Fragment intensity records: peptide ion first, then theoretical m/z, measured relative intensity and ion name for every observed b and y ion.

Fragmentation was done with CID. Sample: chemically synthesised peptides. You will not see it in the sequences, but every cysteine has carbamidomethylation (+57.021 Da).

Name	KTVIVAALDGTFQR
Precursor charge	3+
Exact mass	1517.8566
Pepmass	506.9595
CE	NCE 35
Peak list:
> 152.092  1 (y2++)
> 175.119  10 (y1+)
> 225.627  3 (y3++)
> 230.150  2 (b2+)
> 271.189  1 (b5++)
> 276.150  3 (y4++)
> 303.178  14 (y2+)
> 304.661  6 (y5++)
> 306.708  9 (b6++)
> 329.218  4 (b3+)
> 342.226  36 (b7++)
> 362.175  12 (y6++)
> 398.768  93 (b8++)
> 418.717  14 (y7++)
> 442.302  11 (b4+)
> 450.246  36 (y3+)
> 454.235  6 (y8++)
> 456.282  38 (b9++)
> 484.792  11 (b10++)
> 489.754  17 (y9++)
> 535.316  17 (b11++)
> 539.288  3 (y10++)
> 541.371  31 (b5+)
> 551.294  14 (y4+)
> 595.830  2 (y11++)
> 608.315  56 (y5+)
> 612.408  29 (b6+)
> 645.364  2 (y12++)
> 672.880  35 (b13++)
> 683.445  100 (b7+)
> 695.888  9 (y13++)
> 723.342  47 (y6+)
> 796.529  15 (b8+)
> 836.426  4 (y7+)
> 907.463  1 (y8+)
> 911.556  7 (b9+)
> 968.578  2 (b10+)
> 978.500  1 (y9+)
> 1069.625  1 (b11+)
> 1077.569  1 (y10+)
$$$$

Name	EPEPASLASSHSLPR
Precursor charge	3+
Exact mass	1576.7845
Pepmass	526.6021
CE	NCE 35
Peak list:
> 175.119  1 (y1+)
> 193.132  1 (y3++)
> 227.103  3 (b2+)
> 272.172  4 (y2+)
> 305.177  2 (y5++)
> 348.693  4 (y6++)
> 356.145  1 (b3+)
> 385.256  1 (y3+)
> 392.209  22 (y7++)
> 427.728  30 (y8++)
> 453.198  1 (b4+)
> 472.288  5 (y4+)
> 484.270  37 (y9++)
> 527.786  1 (y10++)
> 553.759  1 (b11++)
> 563.304  5 (y11++)
> 597.275  1 (b12++)
> 609.347  5 (y5+)
> 611.831  100 (y12++)
> 653.817  1 (b13++)
> 676.352  15 (y13++)
> 696.379  3 (y6+)
> 724.351  1 (b7+)
> 724.878  2 (y14++)
> 783.411  2 (y7+)
> 854.448  1 (y8+)
> 882.420  1 (b9+)
> 967.532  1 (y9+)
> 1106.511  1 (b11+)
$$$$

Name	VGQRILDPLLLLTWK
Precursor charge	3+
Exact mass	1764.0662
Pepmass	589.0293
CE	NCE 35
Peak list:
> 217.624  1 (y3++)
> 221.132  1 (b4++)
> 274.166  1 (y4++)
> 277.674  1 (b5++)
> 285.156  1 (b3+)
> 330.708  2 (y5++)
> 333.192  5 (y2+)
> 334.216  6 (b6++)
> 387.250  7 (y6++)
> 391.730  27 (b7++)
> 434.240  21 (y3+)
> 440.256  16 (b8++)
> 443.792  1 (y7++)
> 492.318  99 (y8++)
> 496.798  45 (b9++)
> 547.324  40 (y4+)
> 549.832  8 (y9++)
> 553.340  100 (b10++)
> 606.374  2 (y10++)
> 609.882  30 (b11++)
> 660.408  65 (y5+)
> 666.424  21 (b12++)
> 667.425  14 (b6+)
> 716.948  11 (b13++)
> 740.966  3 (y12++)
> 773.492  61 (y6+)
> 782.452  47 (b7+)
> 804.995  9 (y13++)
> 809.988  2 (b14++)
> 833.506  8 (y14++)
> 879.505  5 (b8+)
> 886.576  5 (y7+)
> 983.629  20 (y8+)
> 992.589  12 (b9+)
> 1098.656  6 (y9+)
> 1105.673  3 (b10+)
> 1211.740  1 (y10+)
> 1218.757  1 (b11+)
> 1324.824  1 (y11+)
$$$$

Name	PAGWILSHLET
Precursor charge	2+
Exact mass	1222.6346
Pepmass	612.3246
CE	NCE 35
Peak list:
> 226.119  3 (b3+)
> 249.108  1 (y2+)
> 350.187  1 (y6++)
> 362.192  1 (y3+)
> 412.198  13 (b4+)
> 431.732  11 (b8++)
> 488.274  9 (b9++)
> 499.251  6 (y4+)
> 525.282  13 (b5+)
> 528.280  1 (y9++)
> 552.795  100 (b10++)
> 586.283  15 (y5+)
> 638.366  11 (b6+)
> 699.367  15 (y6+)
> 725.398  3 (b7+)
> 812.451  15 (y7+)
> 862.457  8 (b8+)
> 975.541  10 (b9+)
> 998.531  2 (y8+)
> 1055.552  10 (y9+)
> 1104.584  4 (b10+)
> 1126.589  2 (y10+)
$$$$

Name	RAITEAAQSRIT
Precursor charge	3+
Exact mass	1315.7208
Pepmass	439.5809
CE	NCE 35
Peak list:
> 221.642  1 (b4++)
> 228.146  1 (b2+)
> 233.150  4 (y2+)
> 238.645  1 (y4++)
> 286.164  1 (b5++)
> 302.674  15 (y5++)
> 321.682  26 (b6++)
> 338.193  12 (y6++)
> 341.230  2 (b3+)
> 357.201  70 (b7++)
> 373.711  5 (y7++)
> 389.251  10 (y3+)
> 421.230  19 (b8++)
> 442.277  1 (b4+)
> 464.746  13 (b9++)
> 476.283  37 (y4+)
> 488.757  1 (y9++)
> 542.797  33 (b10++)
> 571.320  15 (b5+)
> 580.817  1 (y11++)
> 599.339  100 (b11++)
> 604.341  38 (y5+)
> 642.357  33 (b6+)
> 675.378  5 (y6+)
> 713.394  11 (b7+)
> 746.416  1 (y7+)
> 841.453  1 (b8+)
> 928.485  1 (b9+)
$$$$

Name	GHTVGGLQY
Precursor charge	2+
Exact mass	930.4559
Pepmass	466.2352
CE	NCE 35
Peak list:
> 182.081  44 (y1+)
> 195.088  1 (b2+)
> 198.106  1 (b4++)
> 255.127  1 (b6++)
> 296.135  2 (b3+)
> 310.140  12 (y2+)
> 311.669  11 (b7++)
> 375.698  51 (b8++)
> 395.204  4 (b4+)
> 423.224  2 (y3+)
> 437.725  1 (y8++)
> 452.225  3 (b5+)
> 480.245  1 (y4+)
> 509.247  4 (b6+)
> 537.267  4 (y5+)
> 622.331  35 (b7+)
> 636.335  1 (y6+)
> 737.383  1 (y7+)
> 750.389  100 (b8+)
$$$$

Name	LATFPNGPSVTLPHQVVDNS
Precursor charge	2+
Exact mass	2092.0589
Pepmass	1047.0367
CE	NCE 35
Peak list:
> 335.120  1 (y3+)
> 433.245  3 (b4+)
> 434.188  2 (y4+)
> 530.297  1 (b5+)
> 533.257  2 (y5+)
> 555.283  1 (y10++)
> 604.817  1 (y11++)
> 644.340  6 (b6+)
> 648.333  1 (y12++)
> 661.315  3 (y6+)
> 696.859  1 (y13++)
> 701.362  4 (b7+)
> 716.883  1 (b14++)
> 725.370  1 (y14++)
> 782.392  2 (y15++)
> 798.374  5 (y7+)
> 798.414  5 (b8+)
> 830.918  100 (y16++)
> 879.981  12 (b17++)
> 885.446  2 (b9+)
> 895.427  93 (y8+)
> 984.515  10 (b10+)
> 990.495  3 (y19++)
> 1008.511  20 (y9+)
> 1085.563  5 (b11+)
> 1109.559  40 (y10+)
> 1198.647  18 (b12+)
> 1208.627  7 (y11+)
> 1295.659  2 (y12+)
> 1295.699  2 (b13+)
> 1392.712  23 (y13+)
> 1432.758  6 (b14+)
> 1449.733  22 (y14+)
> 1560.817  4 (b15+)
> 1563.776  5 (y15+)
> 1659.885  6 (b16+)
> 1660.829  59 (y16+)
> 1758.954  1 (b17+)
> 1807.897  1 (y17+)
> 1873.981  1 (b18+)
$$$$

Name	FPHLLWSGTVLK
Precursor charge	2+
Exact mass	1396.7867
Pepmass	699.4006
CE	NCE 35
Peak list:
> 245.128  1 (b2+)
> 260.197  1 (y2+)
> 359.265  1 (y3+)
> 382.187  1 (b3+)
> 441.237  1 (b7++)
> 452.269  1 (y8++)
> 460.313  1 (y4+)
> 469.748  1 (b8++)
> 495.271  2 (b4+)
> 508.811  1 (y9++)
> 517.334  1 (y5+)
> 520.272  1 (b9++)
> 569.806  1 (b10++)
> 577.340  100 (y10++)
> 604.366  2 (y6+)
> 608.355  2 (b5+)
> 625.866  2 (y11++)
> 626.348  2 (b11++)
> 790.446  6 (y7+)
> 794.435  1 (b6+)
> 881.467  1 (b7+)
> 903.530  10 (y8+)
> 938.488  1 (b8+)
> 1016.614  4 (y9+)
> 1039.536  1 (b9+)
> 1138.604  1 (b10+)
> 1153.673  2 (y10+)
> 1250.726  1 (y11+)
> 1251.688  1 (b11+)
$$$$

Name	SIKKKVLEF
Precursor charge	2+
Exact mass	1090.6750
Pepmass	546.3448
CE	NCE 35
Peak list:
> 166.086  3 (y1+)
> 201.123  2 (b2+)
> 229.160  1 (b4++)
> 293.208  1 (b5++)
> 295.129  2 (y2+)
> 318.192  1 (y5++)
> 329.218  1 (b3+)
> 382.239  1 (y6++)
> 399.284  5 (b7++)
> 446.287  45 (y7++)
> 457.313  4 (b4+)
> 463.805  100 (b8++)
> 502.829  3 (y8++)
> 507.281  3 (y4+)
> 585.408  3 (b5+)
> 635.376  7 (y5+)
> 684.477  5 (b6+)
> 763.471  17 (y6+)
> 797.561  12 (b7+)
> 891.566  13 (y7+)
> 926.603  3 (b8+)
$$$$

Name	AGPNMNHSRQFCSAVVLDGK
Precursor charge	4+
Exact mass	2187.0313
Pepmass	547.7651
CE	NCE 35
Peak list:
> 160.084  1 (y3++)
> 204.134  8 (y2+)
> 226.119  1 (b3+)
> 266.160  8 (y5++)
> 315.695  15 (y6++)
> 319.161  6 (y3+)
> 322.484  1 (b9+++)
> 340.162  1 (b4+)
> 351.213  1 (y7++)
> 361.656  1 (b7++)
> 365.170  1 (b10+++)
> 394.729  2 (y8++)
> 405.172  1 (b8++)
> 414.193  3 (b11+++)
> 432.245  34 (y4+)
> 460.575  6 (y12+++)
> 467.536  12 (b12+++)
> 474.745  5 (y9++)
> 483.222  1 (b9++)
> 489.586  6 (y13+++)
> 496.547  18 (b13+++)
> 520.226  49 (b14+++)
> 531.314  70 (y5+)
> 535.272  14 (y14+++)
> 553.249  2 (b15+++)
> 573.286  2 (y15+++)
> 585.245  2 (b6+)
> 586.272  9 (b16+++)
> 612.308  2 (y11++)
> 616.966  3 (y16+++)
> 630.382  67 (y6+)
> 654.981  5 (y17+++)
> 662.309  8 (b18+++)
> 681.316  10 (b19+++)
> 690.359  4 (y12++)
> 700.801  8 (b12++)
> 701.419  11 (y7+)
> 722.304  2 (b7+)
> 733.875  3 (y13++)
> 744.317  31 (b13++)
> 779.836  100 (b14++)
> 788.451  5 (y8+)
> 802.404  1 (y14++)
> 809.336  1 (b8+)
> 829.370  53 (b15++)
> 859.426  1 (y15++)
> 878.904  10 (b16++)
> 935.446  1 (b17++)
> 948.482  1 (y9+)
> 965.437  1 (b9+)
> 981.967  1 (y17++)
> 1030.494  1 (y18++)
> 1093.496  1 (b10+)
> 1095.550  1 (y10+)
$$$$

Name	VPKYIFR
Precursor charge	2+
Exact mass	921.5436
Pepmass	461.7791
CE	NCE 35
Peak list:
> 175.119  17 (y1+)
> 197.128  4 (b2+)
> 301.189  1 (b5++)
> 322.187  4 (y2+)
> 325.223  4 (b3+)
> 363.719  48 (y5++)
> 412.245  100 (y6++)
> 435.271  10 (y3+)
> 488.287  3 (b4+)
> 598.335  28 (y4+)
> 601.371  2 (b5+)
> 726.430  16 (y5+)
> 748.439  2 (b6+)
> 823.482  5 (y6+)
$$$$

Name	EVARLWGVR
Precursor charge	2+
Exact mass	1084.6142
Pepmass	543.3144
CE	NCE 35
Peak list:
> 175.119  30 (y1+)
> 229.118  18 (b2+)
> 259.148  1 (y4++)
> 274.187  3 (y2+)
> 285.174  1 (b5++)
> 300.155  2 (b3+)
> 331.209  23 (y3+)
> 378.214  1 (b6++)
> 393.740  5 (y6++)
> 406.724  1 (b7++)
> 429.259  35 (y7++)
> 456.257  15 (b4+)
> 456.259  15 (b8++)
> 478.793  100 (y8++)
> 517.288  54 (y4+)
> 569.341  6 (b5+)
> 630.372  35 (y5+)
> 755.420  10 (b6+)
> 786.473  1 (y6+)
> 812.441  11 (b7+)
> 857.510  15 (y7+)
> 911.510  46 (b8+)
$$$$